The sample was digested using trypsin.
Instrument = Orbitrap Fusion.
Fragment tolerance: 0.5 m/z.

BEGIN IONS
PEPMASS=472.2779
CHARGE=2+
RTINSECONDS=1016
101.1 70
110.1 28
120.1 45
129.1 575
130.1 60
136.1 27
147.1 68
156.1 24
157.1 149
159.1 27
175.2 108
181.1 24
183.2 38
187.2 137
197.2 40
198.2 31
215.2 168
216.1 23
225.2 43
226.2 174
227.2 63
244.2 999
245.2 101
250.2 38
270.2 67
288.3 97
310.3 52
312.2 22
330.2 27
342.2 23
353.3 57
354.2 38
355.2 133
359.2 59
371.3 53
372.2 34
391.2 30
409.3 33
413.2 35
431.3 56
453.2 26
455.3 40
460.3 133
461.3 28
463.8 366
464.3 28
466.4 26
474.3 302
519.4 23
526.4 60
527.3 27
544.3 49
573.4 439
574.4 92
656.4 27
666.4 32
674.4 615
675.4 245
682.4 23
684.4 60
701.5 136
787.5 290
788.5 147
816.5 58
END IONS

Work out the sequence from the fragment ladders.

The precursor sits at m/z 472.2779 with charge 2+, so the neutral mass is 942.541 Da.

Take water plus a proton (19.018) as the start and read the y series from the C-terminus:
y1 147.1: +128.1 = K/Q
y2 244.2: +97.1 = P
y3 359.2: +115.0 = D
y4 460.3: +101.1 = T
y5 573.4: +113.1 = L/I
y6 674.4: +101.0 = T
y7 787.5: +113.1 = L/I
Interval from the last y ion to the full peptide (MH+): 156.0 = a mass that would fit R, or G + V

b series, reading in from the N-terminus, initial value a proton (1.007):
b? 157.1: +156.1 = a mass that would fit R, or G + V
b? 270.2: +113.1 = L/I
b? 371.3: +101.1 = T

So far the sequence reads <gap 156.1>LTLTDP(K/Q), with masses in place of the unread parts. L = Leu or Ile.

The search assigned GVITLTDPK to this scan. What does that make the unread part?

GV weighs 156.090, for the gap of 156.1.
Calculated mass 942.539 Da; observed 942.541 Da.

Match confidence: 99%
Peak annotations:
a(2): 129.1
y(1): 147.1
b(2): 157.1
y(2)-18: 226.2
y(2): 244.2
b(3): 270.2
y(3)-17: 342.2
b(4)-18: 353.3
y(3): 359.2
b(4): 371.3
y(4): 460.3
y(4) 13C: 461.3
prec-18^2: 463.8
b(5)-18: 466.4
y(5): 573.4
y(5) 13C: 574.4
y(6)-18: 656.4
y(6): 674.4
y(6) 13C: 675.4
b(7)-18: 682.4
y(7): 787.5
y(7) 13C: 788.5